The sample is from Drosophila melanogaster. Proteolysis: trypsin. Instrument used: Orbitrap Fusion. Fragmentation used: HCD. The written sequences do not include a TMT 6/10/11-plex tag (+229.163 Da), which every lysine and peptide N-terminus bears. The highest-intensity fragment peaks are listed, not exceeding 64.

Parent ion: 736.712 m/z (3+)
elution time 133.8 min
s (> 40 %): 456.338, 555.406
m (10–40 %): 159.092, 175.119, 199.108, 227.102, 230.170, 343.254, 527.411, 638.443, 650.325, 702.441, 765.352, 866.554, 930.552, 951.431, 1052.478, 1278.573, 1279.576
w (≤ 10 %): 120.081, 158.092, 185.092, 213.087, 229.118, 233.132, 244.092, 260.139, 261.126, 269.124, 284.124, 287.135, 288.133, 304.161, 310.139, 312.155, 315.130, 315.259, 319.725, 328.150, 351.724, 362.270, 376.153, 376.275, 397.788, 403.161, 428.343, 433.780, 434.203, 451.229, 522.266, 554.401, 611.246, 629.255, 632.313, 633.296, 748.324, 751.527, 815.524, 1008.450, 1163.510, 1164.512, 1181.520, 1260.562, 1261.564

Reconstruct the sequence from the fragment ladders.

The neutral mass of the precursor (m/z 736.712, 3+) is 2207.114 Da.

The y series is read from the C-terminus and starts from water plus a proton (19.018):
y1 175.119: +156.101 = R
y2 304.161: +129.042 = E
y3 451.229: +147.068 = F
y4 522.266: +71.037 = A
y5 650.325: +128.059 = Q
y6 765.352: +115.027 = D
y7 951.431: +186.079 = W
y8 1052.478: +101.047 = T
y9 1181.520: +129.042 = E
y10 1278.573: +97.053 = P
From the last y ion to the whole peptide (MH+): 929.55 = a gap of unknown composition

Stepping through the b ions from the N-terminus, beginning from a proton (1.007):
b1 343.254: +342.247 = L/I with the terminal +229.16
b2 456.338: +113.084 = L/I
b3 555.406: +99.068 = V
b4 702.441: +147.035 = M(+15.99)
b5 815.524: +113.083 = L/I
b6 930.552: +115.028 = D

LLVM(ox)IDPETWDQAFER matches; calculated mass 2207.114 Da. These steps cannot tell L from I.

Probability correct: 99%
Explained peaks: {"immonium F": 120.081, "y1-NH3": 158.092, "immonium W": 159.092, "y1": 175.119, "internal DP-CO": 185.092, "internal PE-CO": 199.108, "internal DP": 213.087, "internal PE": 227.102, "internal ID": 229.118, "intact tag": 230.170, "internal M(ox)I-CO": 233.132, "internal DQ": 244.092, "internal TW-CO": 260.139, "internal M(ox)I": 261.126, "y2-NH3": 287.135, "internal TW": 288.133, "y2": 304.161, "internal PET-H2O": 310.139, "internal DQA": 315.130, "a1": 315.259, "internal PET": 328.150, "b1": 343.254, "internal M(ox)ID": 376.153, "internal TWD": 403.161, "a2": 428.343, "y3-NH3": 434.203, "y3": 451.229, "b2": 456.338, "y4": 522.266, "a3": 527.411, "b3": 555.406, "internal PETWD": 629.255, "y5-H2O": 632.313, "y5-NH3": 633.296, "b4-CH4SO": 638.443, "y5": 650.325, "b4": 702.441, "y6-NH3": 748.324, "b5-CH4SO": 751.527, "y6": 765.352, "b5": 815.524, "b6-CH4SO": 866.554, "b6": 930.552, "y7": 951.431, "y8": 1052.478, "y9-H2O": 1163.510, "y9-H2O isotope": 1164.512, "y9": 1181.520, "y10-H2O": 1260.562, "y10-H2O isotope": 1261.564, "y10": 1278.573, "y10 isotope": 1279.576}